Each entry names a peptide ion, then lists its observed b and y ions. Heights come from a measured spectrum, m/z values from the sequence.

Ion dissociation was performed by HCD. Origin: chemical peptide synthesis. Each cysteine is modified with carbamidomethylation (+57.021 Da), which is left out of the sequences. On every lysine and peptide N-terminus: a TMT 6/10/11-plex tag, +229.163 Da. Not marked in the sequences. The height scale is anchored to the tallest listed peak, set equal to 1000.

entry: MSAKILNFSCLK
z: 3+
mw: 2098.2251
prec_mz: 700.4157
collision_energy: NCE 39
m_z: [325.199,361.211,376.276,438.772,448.243,489.360,495.315,519.280,551.857,608.878,649.390,682.412,725.928,736.422,790.984,805.944,826.502,862.486,870.018,876.538,883.491,989.622,997.534,1102.706,1110.618,1216.749,1223.702,1363.817]
relInt: [20,480,970,1000,250,440,920,180,650,940,380,290,170,550,50,150,70,60,180,120,250,70,320,40,180,50,70,10]
annotation: ["y3^2","b1","y1","b4^2","b2","y2","b5^2","b3","b6^2","b7^2","y3","b8^2","b9^2","y4","y9^2","b10^2","y10^2","b11^2","y11^2","b4","y5","b5","y6","b6","y7","b7","y8","b8"]

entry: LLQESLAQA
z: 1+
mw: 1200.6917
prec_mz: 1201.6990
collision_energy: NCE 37
m_z: [218.114,289.151,343.254,456.338,584.397,713.440,800.472,913.556,984.593,1112.651]
relInt: [20,10,1000,640,500,500,530,170,110,30]
annotation: ["y2","y3","b1","b2","b3","b4","b5","b6","b7","b8"]

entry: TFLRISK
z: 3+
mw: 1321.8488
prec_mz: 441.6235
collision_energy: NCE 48
m_z: [331.218,366.750,374.239,376.276,423.292,463.308,474.297,478.286,496.826,576.392,591.370]
relInt: [980,20,180,340,50,780,30,1000,30,250,260]
annotation: ["b1","y4^2","b4^2","y1","y5^2","y2","b6^2","b2","y6^2","y3","b3"]

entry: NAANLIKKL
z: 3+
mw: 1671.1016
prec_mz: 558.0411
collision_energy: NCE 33
m_z: [344.213,415.250,423.812,480.355,486.287,489.360,536.897,592.382,593.918,600.330,629.437,664.955,713.414,826.498,846.618,959.702]
relInt: [564,436,321,372,346,449,372,577,449,551,603,1000,372,141,359,141]
annotation: ["b1","b2","y3^2","y4^2","b3","y2","y5^2","b7^2","y6^2","b4","y7^2","y8^2","b5","b6","y3","y4"]

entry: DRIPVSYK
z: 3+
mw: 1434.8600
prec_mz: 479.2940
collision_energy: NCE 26
m_z: [251.153,270.173,307.695,345.197,376.276,405.755,411.750,449.271,468.292,530.803,539.339,546.342,626.371,725.440,822.492,935.576]
relInt: [378,73,171,85,354,159,195,134,49,49,354,159,1000,110,305,49]
annotation: ["b2^2","y2^2","b3^2","b1","y1","b5^2","y5^2","b6^2","y6^2","b7^2","y2","y7^2","y3","y4","y5","y6"]

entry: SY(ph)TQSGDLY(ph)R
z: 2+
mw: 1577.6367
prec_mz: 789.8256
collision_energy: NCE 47
m_z: [175.119,317.202,418.149,531.233,560.232,646.260,661.280,703.281,789.338,790.313,933.392,1048.419]
relInt: [1000,410,180,690,160,50,140,80,110,120,40,220]
annotation: ["y1","b1","y2","y3","b2","y4","b3","y5","b4","y6","b6","b7"]